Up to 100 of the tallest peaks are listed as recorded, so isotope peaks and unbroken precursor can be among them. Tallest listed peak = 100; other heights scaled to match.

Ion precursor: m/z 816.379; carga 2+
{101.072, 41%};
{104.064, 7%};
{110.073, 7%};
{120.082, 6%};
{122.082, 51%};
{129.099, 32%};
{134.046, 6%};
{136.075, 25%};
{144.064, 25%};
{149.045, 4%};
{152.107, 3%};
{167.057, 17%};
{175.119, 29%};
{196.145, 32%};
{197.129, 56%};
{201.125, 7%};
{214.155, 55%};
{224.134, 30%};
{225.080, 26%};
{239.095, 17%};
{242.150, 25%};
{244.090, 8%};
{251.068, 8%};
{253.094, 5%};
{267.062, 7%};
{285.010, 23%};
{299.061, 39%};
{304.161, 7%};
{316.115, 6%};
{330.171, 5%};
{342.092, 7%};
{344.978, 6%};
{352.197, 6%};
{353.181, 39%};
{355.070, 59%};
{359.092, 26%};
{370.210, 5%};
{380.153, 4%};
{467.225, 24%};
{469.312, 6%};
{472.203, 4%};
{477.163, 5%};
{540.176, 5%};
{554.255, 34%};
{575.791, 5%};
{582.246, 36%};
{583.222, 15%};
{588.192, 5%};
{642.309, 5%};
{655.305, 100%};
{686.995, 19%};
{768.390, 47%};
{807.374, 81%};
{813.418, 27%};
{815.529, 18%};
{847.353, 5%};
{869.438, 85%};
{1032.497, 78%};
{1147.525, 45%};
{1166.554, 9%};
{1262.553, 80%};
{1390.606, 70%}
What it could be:
1. QLQDDYTITSYER, 0.99
PTMs: none; Calculated mass: 1630.7475 Da; Residues whose order the peaks leave open: Q1-L2
Marked peaks: y5 (655.305), y7 (869.438), parent-H2O^2+ (807.374), y10 (1262.553), y8 (1032.497), y11 (1390.606), a2 (214.155), y6 (768.390), y9 (1147.525), a1 (101.072), b3-NH3 (353.181), b5-H2O (582.246), y4 (554.255), y1 (175.119), b2 (242.150), imm(Y) (136.075), y3 (467.225), y2 (304.161), b3-H2O (352.197), b7-NH3 (847.353), b3 (370.210), int(LQDD) (472.203)

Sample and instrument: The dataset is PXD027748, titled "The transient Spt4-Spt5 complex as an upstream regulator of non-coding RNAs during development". The sample was obtained from Paramecium tetraurelia. Experimental condition: material: whole-cell extract; time: beginning of sexual cycle (meiosis); medium: WGP medium, then starved; extract: anti-FLAG immunoprecipitate. Protease for the digest: trypsin. Acquired on Q Exactive.